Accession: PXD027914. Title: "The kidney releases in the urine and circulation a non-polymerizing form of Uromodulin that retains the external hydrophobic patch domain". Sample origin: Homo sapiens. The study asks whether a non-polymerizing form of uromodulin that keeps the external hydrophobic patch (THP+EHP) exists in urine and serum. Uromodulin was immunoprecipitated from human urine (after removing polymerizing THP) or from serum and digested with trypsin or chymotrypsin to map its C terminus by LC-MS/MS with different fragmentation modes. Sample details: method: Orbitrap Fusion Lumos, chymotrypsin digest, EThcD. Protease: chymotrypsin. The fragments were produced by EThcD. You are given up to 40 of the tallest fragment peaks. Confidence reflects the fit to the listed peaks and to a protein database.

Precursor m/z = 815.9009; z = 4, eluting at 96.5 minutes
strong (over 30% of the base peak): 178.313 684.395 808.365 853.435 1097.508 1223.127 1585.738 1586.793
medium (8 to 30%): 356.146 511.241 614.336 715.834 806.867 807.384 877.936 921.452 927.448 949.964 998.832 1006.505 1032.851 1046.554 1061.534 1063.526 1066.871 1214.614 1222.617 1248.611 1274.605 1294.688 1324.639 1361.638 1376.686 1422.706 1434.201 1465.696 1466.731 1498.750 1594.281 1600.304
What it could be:
* M[Oxidation]GVPVPFPIPEPDGC[Carbamidomethyl]KSGINC[Carbamidomethyl]PIQKDKTY 99%
Modifications: oxidation on M1, carbamidomethylation on C15 and carbamidomethylation on C21; Calculated mass: 3259.5716 Da; Mass error: +0.9 ppm; Share of listed intensity explained: 33%; Cleavages seen: 14 of 28; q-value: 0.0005; Source protein: NPC intracellular cholesterol transporter 2 (NPC2, P61916); Precursor neutral mass: 3259.574 Da
Ions assigned: [(511.241, "z4+H"), (614.336, "c6"), (877.936, "c16²⁺"), (921.452, "c17²⁺"), (949.964, "c18²⁺"), (1006.505, "c19²⁺"), (1032.851, "c28³⁺"), (1063.526, "c20²⁺"), (1097.508, "z19²⁺"), (1248.611, "c23²⁺"), (1294.688, "c12"), (1324.639, "z23²⁺"), (1376.686, "c25²⁺"), (1422.706, "z25²⁺"), (1434.201, "c26²⁺"), (1466.731, "c14")]